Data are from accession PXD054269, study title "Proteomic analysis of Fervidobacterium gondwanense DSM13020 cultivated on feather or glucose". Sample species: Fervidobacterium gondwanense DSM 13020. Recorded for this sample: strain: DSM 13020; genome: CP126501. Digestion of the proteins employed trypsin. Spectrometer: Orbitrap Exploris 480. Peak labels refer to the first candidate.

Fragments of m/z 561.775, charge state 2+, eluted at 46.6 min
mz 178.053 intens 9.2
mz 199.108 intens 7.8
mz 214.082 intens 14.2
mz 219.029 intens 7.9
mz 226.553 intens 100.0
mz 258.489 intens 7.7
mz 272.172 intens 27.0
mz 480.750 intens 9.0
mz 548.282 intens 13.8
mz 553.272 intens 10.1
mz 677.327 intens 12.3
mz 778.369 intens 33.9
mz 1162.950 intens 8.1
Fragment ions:
272.172,y(2) +PR
548.282,y(4) +FE
677.327,y(5) +E
778.369,y(6) +T
480.750,y(8)-H2O 2+
214.082,b(3)-H2O
553.272,precursor-NH3 2+
First choice: GSSLTEFEPR
Match confidence: 90%
Modified residues: none
Chemical formula: C48H75N13O18
Monoisotopic mass: 1121.5353 Da
Bonds covered: 4 of 9
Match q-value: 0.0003
Organism: Fervidobacterium gondwanense
Residues whose order the peaks leave open: G1-L4, F7-E8, P9-R10